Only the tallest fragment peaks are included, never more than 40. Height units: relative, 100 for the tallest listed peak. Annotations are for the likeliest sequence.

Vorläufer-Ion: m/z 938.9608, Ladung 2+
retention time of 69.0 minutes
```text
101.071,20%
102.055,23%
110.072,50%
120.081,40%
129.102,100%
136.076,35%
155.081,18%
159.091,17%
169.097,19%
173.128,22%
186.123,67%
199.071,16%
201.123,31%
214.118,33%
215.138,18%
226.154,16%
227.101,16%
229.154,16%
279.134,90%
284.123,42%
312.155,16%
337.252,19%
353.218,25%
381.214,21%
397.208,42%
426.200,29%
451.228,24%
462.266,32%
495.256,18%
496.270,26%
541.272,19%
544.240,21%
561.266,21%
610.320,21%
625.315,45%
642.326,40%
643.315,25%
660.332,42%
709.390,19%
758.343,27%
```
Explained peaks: 214.118 b2 +NV, 610.320 b6, 709.390 b7 +V, 102.055 y1-18, 215.138 y2-18, 186.123 a2
Top hit: NVPGEIVESLSSSEESIT (0.60); else KGSSSSM[Oxidation]TSRVYQVSRT (0.15); else none of these (0.25)
The fragments do not clearly separate these candidates.
Neutral mass: 1875.907 Da

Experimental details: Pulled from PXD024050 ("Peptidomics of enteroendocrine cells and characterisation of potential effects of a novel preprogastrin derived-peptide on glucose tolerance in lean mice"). Biological source: Mus musculus. Protease treatment was omitted before the peptides were measured. Instrument: Q Exactive.